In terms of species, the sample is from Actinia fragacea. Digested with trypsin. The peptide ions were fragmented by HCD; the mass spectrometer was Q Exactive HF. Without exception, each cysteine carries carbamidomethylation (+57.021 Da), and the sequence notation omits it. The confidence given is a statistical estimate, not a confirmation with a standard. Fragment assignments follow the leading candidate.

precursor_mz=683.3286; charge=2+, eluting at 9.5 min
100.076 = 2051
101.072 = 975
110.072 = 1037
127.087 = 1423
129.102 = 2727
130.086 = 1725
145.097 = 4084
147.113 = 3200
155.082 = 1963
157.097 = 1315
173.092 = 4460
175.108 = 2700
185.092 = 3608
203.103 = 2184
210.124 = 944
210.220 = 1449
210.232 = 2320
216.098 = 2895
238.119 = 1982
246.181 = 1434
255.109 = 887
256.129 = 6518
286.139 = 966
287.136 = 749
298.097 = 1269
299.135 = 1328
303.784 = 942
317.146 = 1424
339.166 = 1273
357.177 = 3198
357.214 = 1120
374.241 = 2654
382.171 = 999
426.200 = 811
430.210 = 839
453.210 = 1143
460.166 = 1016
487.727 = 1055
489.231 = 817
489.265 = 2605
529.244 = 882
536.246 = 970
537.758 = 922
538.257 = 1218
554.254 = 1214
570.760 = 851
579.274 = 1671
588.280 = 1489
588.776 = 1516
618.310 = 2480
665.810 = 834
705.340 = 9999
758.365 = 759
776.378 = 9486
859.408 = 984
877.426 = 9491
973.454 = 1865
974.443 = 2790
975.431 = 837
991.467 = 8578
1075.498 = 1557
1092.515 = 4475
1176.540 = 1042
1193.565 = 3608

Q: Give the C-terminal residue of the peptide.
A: K (lysine).

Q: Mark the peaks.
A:
  101.072 imm Q
  129.102 y1-18
  130.086 y1-17
  145.097 a2
  147.113 y1
  155.082 b2-18
  173.092 b2
  175.108 internal TT-28
  185.092 internal TT-18
  203.103 internal TT
  216.098 internal TN
  246.181 y2
  287.136 b3
  299.135 internal TNT-18
  317.146 internal TNT
  357.214 y3-17
  374.241 y3
  430.210 y8-18^2+
  460.166 internal SEDQ
  489.231 b5
  489.265 y4
  588.280 y11-18^2+
  588.776 y11-17^2+
  618.310 y5
  705.340 y6
  758.365 y7-18
  776.378 y7
  859.408 y8-18
  877.426 y8
  1176.540 y11-17
  1193.565 y11

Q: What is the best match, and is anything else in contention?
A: ATNTTTASEDQVK
Reliability: secure, 99%
Also possible: nothing close

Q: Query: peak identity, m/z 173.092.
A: m/z 173.092 is b2: the first 2 residues (AT), charge 1+.

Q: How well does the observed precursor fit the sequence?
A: The error is +0.5 ppm, given a calculated m/z of 683.3283.

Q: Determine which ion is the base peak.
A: The ion y6 accounts for m/z 705.340: the last 6 residues (SEDQVK), charge 1+.

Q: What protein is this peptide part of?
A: Cholesterol side-chain cleavage enzyme, mitochondrial (LOC116299173, A0A6P8I8V3, Actinia tenebrosa), residues 35 to 47.